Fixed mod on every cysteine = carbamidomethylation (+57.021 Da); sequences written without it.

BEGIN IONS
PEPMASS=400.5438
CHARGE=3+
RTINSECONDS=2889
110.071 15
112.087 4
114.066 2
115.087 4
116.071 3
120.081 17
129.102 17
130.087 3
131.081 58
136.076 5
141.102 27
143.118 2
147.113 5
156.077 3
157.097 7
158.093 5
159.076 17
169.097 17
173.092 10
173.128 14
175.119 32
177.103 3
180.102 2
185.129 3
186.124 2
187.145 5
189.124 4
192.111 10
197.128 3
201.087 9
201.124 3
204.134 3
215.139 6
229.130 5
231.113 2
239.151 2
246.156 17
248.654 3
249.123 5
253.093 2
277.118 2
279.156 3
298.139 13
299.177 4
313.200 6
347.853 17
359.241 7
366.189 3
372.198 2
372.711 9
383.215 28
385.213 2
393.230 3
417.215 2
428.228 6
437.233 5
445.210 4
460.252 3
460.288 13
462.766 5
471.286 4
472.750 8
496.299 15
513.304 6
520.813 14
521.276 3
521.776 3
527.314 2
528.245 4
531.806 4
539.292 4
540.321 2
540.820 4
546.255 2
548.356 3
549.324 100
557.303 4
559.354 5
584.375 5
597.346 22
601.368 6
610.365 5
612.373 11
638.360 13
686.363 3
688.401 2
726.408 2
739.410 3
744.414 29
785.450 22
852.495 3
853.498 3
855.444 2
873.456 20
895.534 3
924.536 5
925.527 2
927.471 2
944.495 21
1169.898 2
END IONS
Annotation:
y1 175.119
y2 246.156
y3 383.215
y3(2+) 192.111
y4 496.299
y4(2+) 248.654
y5 597.346
y5(2+) 299.177
y6 744.414
y6(2+) 372.711
y7 873.456
y7(2+) 437.233
y8 944.495
y8(2+) 472.750
y9(2+) 521.276
y9(3+) 347.853
b2 159.076
y1-17 158.093
y2-17 229.130
y3-17 366.189
y6-18 726.408
y7-18 855.444
y7-18(2+) 428.228
y8-17 927.471
a2 131.081
int(AP-28) 141.102
int(AP) 169.097
int(AE-28) 173.092
int(TL-28) 187.145
int(TL-18) 197.128
int(AE) 201.087
int(TL) 215.139
int(FT-18) 231.113
int(FT) 249.123
int(EF) 277.118
int(PAE) 298.139
int(PAEF) 445.210
int(PAEFT) 546.255
Imm-H 110.071
Imm-R-17 112.087
Imm-F 120.081
y9(2+) M+1 521.776
Putative peptide: SAPAEFTLHAR (prob. 0.99)
PTMs: none; Elemental formula: C53H82N16O16; Calculated mass: 1198.6095 Da; Intensity explained: 56%; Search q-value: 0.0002; Measured neutral mass: 1198.610 Da

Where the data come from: Digestion protease: trypsin. Run on Orbitrap Exploris 480, fragmented with HCD.